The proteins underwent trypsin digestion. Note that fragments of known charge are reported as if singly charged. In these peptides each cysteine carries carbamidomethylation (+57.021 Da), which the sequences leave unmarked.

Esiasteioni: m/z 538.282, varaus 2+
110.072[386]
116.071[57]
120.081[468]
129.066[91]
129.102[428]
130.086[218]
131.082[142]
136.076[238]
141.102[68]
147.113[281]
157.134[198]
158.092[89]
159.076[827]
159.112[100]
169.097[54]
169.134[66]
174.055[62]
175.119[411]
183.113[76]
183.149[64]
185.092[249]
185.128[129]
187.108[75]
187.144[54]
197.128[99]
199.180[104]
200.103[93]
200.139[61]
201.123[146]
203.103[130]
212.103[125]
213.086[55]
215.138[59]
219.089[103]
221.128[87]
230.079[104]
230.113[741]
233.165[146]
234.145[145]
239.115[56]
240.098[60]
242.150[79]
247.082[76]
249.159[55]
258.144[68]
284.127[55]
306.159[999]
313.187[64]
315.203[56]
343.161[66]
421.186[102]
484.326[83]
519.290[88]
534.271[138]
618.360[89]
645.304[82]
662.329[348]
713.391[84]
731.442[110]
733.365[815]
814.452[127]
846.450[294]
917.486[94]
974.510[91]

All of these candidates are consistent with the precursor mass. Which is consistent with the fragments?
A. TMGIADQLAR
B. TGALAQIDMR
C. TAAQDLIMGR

Option B: TGALAQIDMR.

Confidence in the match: confident, 99%
Peaks accounted for: 129.07 int. GA, 131.08 a_2, 157.13 int. AL-CO, 158.09 y_1-NH3, 159.08 b_2, 175.12 y_1, 185.13 int. AL, 200.10 int. AQ, 212.10 b_3-H2O, 230.11 b_3, 242.15 int. QI, 306.16 y_2, 313.19 int. LAQ, 421.19 y_3, 534.27 y_4, 645.30 y_5-NH3, 662.33 y_5, 733.37 y_6, 846.45 y_7, 917.49 y_8, 974.51 y_9